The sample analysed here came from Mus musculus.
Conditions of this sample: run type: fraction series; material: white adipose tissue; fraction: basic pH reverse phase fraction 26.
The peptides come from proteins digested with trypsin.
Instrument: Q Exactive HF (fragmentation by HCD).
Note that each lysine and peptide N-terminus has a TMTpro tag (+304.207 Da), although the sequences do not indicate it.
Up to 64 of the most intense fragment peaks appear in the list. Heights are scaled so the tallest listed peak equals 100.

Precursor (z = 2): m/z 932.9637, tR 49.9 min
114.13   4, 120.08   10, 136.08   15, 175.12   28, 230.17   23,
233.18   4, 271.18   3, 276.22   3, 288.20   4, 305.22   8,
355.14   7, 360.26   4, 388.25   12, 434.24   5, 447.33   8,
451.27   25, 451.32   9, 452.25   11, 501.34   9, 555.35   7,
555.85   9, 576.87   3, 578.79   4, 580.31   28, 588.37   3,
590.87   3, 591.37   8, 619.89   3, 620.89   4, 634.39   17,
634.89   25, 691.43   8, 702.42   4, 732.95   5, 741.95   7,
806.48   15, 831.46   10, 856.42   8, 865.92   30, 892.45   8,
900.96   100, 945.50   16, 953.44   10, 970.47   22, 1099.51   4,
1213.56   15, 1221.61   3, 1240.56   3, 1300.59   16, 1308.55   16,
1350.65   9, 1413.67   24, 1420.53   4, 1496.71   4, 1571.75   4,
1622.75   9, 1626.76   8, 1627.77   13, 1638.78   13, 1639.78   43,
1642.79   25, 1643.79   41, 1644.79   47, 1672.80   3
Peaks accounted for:
- 175.12: y1+
- 288.20: y2+
- 451.27: y3+
- 580.31: y4+
- 856.42: y6+
- 970.47: y7+
- 1099.51: y8+
- 1213.56: y9+
- 1300.59: y10+
- 1413.67: y11+
- 452.25: b1+
- 271.18: y2-NH3+
- 434.24: y3-NH3+
- 953.44: y7-NH3+
- 501.34: b2-CH4SO+
- 588.37: b3-CH4SO+
- 702.42: b4-CH4SO+
- 831.46: b5-CH4SO+
- 945.50: b6-CH4SO+
- 1221.61: b8-CH4SO+
- 1350.65: b9-CH4SO+
- 1672.80: b11-H2O+
- 900.96: precursor-CH4SO++
- 120.08: imm. F
- 136.08: imm. Y
- 305.22: intact tag
Putative peptide: M(+15.99)LSNENFEEYLR - 0.99
PTMs: oxidation on M1
Molecular formula: C75[13C]7H126N18[15N]2O27S
Bond coverage: 10 of 11
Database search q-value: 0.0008
From protein: Retinol-binding protein 1 (Rbp1, Q00915)
Position in protein: 11-22
Taxon: Mus musculus
Precursor neutral mass: 1863.913 Da
Order taken from the database: F7-E8